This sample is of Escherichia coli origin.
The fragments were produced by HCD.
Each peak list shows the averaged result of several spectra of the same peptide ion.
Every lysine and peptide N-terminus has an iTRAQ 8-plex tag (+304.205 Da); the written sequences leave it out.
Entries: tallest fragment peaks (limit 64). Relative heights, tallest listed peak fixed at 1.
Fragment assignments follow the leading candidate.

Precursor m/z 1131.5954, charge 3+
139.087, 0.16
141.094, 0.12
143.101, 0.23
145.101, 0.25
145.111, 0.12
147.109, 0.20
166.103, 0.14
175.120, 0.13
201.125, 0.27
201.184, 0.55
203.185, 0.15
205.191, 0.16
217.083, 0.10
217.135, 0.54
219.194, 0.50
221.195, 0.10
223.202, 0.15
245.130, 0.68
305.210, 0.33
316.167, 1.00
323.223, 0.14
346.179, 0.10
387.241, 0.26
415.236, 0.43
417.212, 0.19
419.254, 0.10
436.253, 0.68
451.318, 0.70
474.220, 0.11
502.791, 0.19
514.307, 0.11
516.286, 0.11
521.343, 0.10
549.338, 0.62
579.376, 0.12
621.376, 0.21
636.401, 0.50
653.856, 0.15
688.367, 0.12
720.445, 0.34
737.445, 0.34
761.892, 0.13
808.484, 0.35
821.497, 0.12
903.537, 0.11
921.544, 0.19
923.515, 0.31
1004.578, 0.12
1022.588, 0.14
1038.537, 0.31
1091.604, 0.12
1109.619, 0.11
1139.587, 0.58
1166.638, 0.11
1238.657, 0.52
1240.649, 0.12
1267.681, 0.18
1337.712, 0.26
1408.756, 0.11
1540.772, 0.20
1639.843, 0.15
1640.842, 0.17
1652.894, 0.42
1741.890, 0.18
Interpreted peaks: y1 +K = 451.318, y2 +Q = 579.376, y3 +G = 636.401, y4 +T = 737.445, y5 +A = 808.484, y6 +D = 923.515, y7 +D = 1038.537, y8 +T = 1139.587, y9 +V = 1238.657, y10 +V = 1337.712, y11 +A = 1408.756, y13 +PF = 1652.894, b1 +M = 436.253, b2 +I = 549.338, b6 = 921.544, b7 +T = 1022.588, b8 +S = 1109.619, b9 +G = 1166.638, b10 +T = 1267.681, b13 +GSE = 1540.772, b14 +V = 1639.843, b6-H2O = 903.537, b7-H2O = 1004.578, b8-H2O = 1091.604, a2 = 521.343, internal-VT = 201.125, internal-SE = 217.083, internal-PF-CO = 217.135, internal-PF = 245.130, internal-PFA = 316.167, internal-TPF = 346.179, internal-PFAV = 415.236, internal-TPFA = 417.212, internal-PFAVV = 514.307, whole tag = 305.210, b14 13C = 1640.842
Sequence: MIAVTTTSGTGSEVTPFAVVTDDATGQK (confidence 99%)
Mods: only the fixed ones | Chemical formula: C132[13C]14H242N36[15N]2O51S | Theoretical neutral mass: 3391.7642 Da | Matched intensity: 68% | Backbone bonds with an ion: 21 of 27